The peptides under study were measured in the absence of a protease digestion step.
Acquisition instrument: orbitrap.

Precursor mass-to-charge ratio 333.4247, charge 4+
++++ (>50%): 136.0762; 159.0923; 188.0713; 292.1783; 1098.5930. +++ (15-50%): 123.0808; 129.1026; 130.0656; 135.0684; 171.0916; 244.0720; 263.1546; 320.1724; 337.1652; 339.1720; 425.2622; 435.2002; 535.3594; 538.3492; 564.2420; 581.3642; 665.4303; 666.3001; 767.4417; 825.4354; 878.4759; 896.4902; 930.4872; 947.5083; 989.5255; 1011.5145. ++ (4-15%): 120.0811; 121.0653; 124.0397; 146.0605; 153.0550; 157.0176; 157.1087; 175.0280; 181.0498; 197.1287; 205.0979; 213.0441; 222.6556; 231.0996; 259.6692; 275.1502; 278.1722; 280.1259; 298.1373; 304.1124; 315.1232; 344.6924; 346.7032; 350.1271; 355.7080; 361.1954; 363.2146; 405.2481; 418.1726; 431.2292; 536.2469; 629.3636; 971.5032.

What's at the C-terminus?
Tryptophan [W].

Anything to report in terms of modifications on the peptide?
No reportable modification.

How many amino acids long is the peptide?
A total of 9 residues.

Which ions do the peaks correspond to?
205.0979 y1 | 767.4417 y5 | 896.4902 y6 | 1011.5145 y7 | 320.1724 b2 | 435.2002 b3 | 564.2420 b4 | 989.5255 b7 | 878.4759 y6-H2O | 418.1726 b3-NH3 | 292.1783 a2 | 536.2469 a4 | 136.0762 Imm-Y | 159.0923 Imm-W

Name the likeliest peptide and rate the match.
RYDEIRRHW
Estimated confidence: 99%
Alternative assignments: n/a

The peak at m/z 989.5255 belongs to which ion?
That peak, m/z 989.5255, is b7: the first 7 residues (RYDEIRR), charge 1+.

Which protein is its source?
Large ribosomal subunit protein eL8 (RPL7A, P62424), residues 229 to 237.

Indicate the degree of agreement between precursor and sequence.
The calculated value is m/z 333.4245, and the resulting error is +0.5 ppm.